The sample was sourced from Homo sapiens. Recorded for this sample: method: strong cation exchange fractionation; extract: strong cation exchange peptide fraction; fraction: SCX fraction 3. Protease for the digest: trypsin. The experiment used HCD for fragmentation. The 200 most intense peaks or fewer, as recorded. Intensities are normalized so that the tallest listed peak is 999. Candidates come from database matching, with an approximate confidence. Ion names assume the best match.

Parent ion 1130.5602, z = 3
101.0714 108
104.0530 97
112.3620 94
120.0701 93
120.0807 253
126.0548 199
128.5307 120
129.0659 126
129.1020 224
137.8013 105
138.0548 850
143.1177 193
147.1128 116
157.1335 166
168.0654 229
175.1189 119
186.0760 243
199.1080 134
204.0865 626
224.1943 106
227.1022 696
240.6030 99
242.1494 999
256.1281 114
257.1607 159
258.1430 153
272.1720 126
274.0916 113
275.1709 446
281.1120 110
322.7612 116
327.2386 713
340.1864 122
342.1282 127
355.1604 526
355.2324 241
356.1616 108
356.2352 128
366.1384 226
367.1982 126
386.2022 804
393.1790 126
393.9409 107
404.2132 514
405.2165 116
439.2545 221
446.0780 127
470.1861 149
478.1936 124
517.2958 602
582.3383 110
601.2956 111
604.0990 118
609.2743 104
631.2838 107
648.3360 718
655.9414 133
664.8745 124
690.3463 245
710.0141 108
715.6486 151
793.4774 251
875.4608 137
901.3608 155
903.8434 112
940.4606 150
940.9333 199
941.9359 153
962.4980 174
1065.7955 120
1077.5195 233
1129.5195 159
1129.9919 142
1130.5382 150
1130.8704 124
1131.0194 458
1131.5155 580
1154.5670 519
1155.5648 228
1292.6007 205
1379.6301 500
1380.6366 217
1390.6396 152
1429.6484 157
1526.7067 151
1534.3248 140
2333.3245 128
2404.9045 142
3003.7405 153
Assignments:
147.1128: y1 +K
275.1709: y2 +Q
404.2132: y3 +E
517.2958: y4 +L
648.3360: y5 +M
875.4608: y7 +NI
962.4980: y8 +S
1077.5195: y9 +D
1292.6007: y11 +SQ
1379.6301: y12 +S
1526.7067: y13 +F
940.9333: y16(2+) +PEQ
242.1494: b3 +ALG
355.2324: b4 +I
793.4774: b8
129.1020: y1-H2O
257.1607: y2-H2O
258.1430: y2-NH3
386.2022: y3-H2O
157.1335: a2
327.2386: a4
340.1864: internal IPE
342.1282: internal DPE
355.1604: internal PEQ
439.2545: internal PELV
470.1861: internal DPEQ
101.0714: Imm-Q
104.0530: Imm-M
120.0807: Imm-F
356.1616: internal PEQ isotope
356.2352: b4 isotope
405.2165: y3 isotope
1380.6366: y12 isotope
ID: ALGIPELVSQSQAVDPEQFSSQDSNIMLEQK at M+1 (90%)
Mods: none
Matched intensity: 48%
Source protein: Nuclear receptor coactivator 2 (NCOA2, Q15596)
Species: Homo sapiens
Order not fixed by the main ion series: A1-G3, P5-V8, S9-D15, P16-Q18, S21-Q22, N25-I26